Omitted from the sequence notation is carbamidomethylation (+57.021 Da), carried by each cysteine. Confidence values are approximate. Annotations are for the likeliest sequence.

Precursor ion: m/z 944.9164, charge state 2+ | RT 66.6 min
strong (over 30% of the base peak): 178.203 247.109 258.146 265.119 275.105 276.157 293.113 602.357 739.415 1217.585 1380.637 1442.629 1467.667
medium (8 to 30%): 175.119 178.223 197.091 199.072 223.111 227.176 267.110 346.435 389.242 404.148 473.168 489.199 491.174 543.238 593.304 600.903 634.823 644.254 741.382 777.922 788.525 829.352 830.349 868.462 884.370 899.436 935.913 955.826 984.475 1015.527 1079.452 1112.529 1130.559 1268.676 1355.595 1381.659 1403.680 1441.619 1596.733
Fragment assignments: 276.157 -> y2, 389.242 -> y3, 602.357 -> y5, 739.415 -> y6, 868.462 -> y7, 1015.527 -> y8, 1130.559 -> y9, 1217.585 -> y10, 1380.637 -> y11, 1467.667 -> y12, 1596.733 -> y13, 293.113 -> b2, 644.254 -> b10²⁺, 258.146 -> y2-H2O, 1112.529 -> y9-H2O, 275.105 -> b2-H2O, 404.148 -> b3-H2O, 491.174 -> b4-H2O, 265.119 -> a2, 935.913 -> parent-H2O²⁺, 267.110 -> internal EH
Interpretation: EYESYSDFEHNVIEK
Certainty: 99%
Molecular formula: C84H117N19O31
Precursor error: +1.0 ppm
Intensity explained: 50%
Backbone bonds with an ion: 11 of 14
Source protein: Complement component C8 beta chain (C8B, A0A1D5RJJ1)
Protein positions: 233-247
Organism: Macaca mulatta
Observed mass: 1887.818 Da

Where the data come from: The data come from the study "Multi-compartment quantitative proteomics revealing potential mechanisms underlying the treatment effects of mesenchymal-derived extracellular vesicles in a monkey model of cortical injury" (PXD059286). The material is from Macaca mulatta. Conditions of this sample: material: depleted plasma; health: cortical injury of primary motor cortex; time: 14 days after injury (before second infusion). The sample was digested using trypsin. Recorded with HCD fragmentation (instrument: Orbitrap Fusion Lumos).